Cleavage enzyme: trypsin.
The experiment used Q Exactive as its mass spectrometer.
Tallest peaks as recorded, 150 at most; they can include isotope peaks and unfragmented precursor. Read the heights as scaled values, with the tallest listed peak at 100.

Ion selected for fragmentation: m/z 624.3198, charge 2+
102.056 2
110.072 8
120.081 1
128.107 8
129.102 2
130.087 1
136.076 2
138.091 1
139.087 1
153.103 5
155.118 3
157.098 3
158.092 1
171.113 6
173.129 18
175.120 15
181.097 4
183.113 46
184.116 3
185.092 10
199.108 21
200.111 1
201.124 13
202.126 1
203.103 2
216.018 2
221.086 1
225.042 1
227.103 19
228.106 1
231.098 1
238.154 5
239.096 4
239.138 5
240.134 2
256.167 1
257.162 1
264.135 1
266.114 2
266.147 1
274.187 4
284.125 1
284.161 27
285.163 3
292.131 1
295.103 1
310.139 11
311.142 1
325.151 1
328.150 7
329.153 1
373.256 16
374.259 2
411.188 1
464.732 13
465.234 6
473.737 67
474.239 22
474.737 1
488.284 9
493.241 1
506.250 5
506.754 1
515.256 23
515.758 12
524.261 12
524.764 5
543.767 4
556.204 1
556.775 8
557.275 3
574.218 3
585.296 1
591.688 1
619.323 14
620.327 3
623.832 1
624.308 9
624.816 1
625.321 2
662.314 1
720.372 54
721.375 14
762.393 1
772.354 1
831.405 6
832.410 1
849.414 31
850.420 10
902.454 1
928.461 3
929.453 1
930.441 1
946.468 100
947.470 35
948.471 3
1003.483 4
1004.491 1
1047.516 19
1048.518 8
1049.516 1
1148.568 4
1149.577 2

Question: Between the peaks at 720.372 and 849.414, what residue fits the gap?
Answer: A residue mass of 129.043, that of glutamate (E), matches the observed gap of 129.042.

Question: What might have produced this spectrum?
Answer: VTTPETMDVVR (prob. 99%)

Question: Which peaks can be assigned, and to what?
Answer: 175.120 = y1, 274.187 = y2, 373.256 = y3, 488.284 = y4, 619.323 = y5, 720.372 = y6, 849.414 = y7, 946.468 = y8, 473.737 = y8²⁺, 1047.516 = y9, 524.261 = y9²⁺, 1148.568 = y10, 201.124 = b2, 158.092 = y1-NH3, 257.162 = y2-NH3, 831.405 = y7-H2O, 928.461 = y8-H2O, 464.732 = y8-H2O²⁺, 515.256 = y9-H2O²⁺, 183.113 = b2-H2O, 284.161 = b3-H2O, 173.129 = a2, 171.113 = internal TP-CO, 181.097 = internal TP-H2O, 185.092 = internal TT-H2O, 199.108 = internal TP, 203.103 = internal TT, 227.103 = internal PE, 231.098 = internal ET, 310.139 = internal TPE-H2O, 328.150 = internal TPE, 574.218 = internal PETMD, 102.056 = immonium E, 184.116 = b2-H2O iso1, 200.111 = internal TP iso1, 202.126 = b2 iso1, 228.106 = internal PE iso1, 285.163 = b3-H2O iso1, 311.142 = internal TPE-H2O iso1, 329.153 = internal TPE iso1, 374.259 = y3 iso1, 465.234 = y8-H2O²⁺ iso1, 474.239 = y8²⁺ iso1, 474.737 = y8²⁺ iso2, 515.758 = y9-H2O²⁺ iso1, 524.764 = y9²⁺ iso1, 620.327 = y5 iso1, 721.375 = y6 iso1, 832.410 = y7-H2O iso1, 850.420 = y7 iso1, 947.470 = y8 iso1, 948.471 = y8 iso2, 1048.518 = y9 iso1, 1049.516 = y9 iso2, 1149.577 = y10 iso1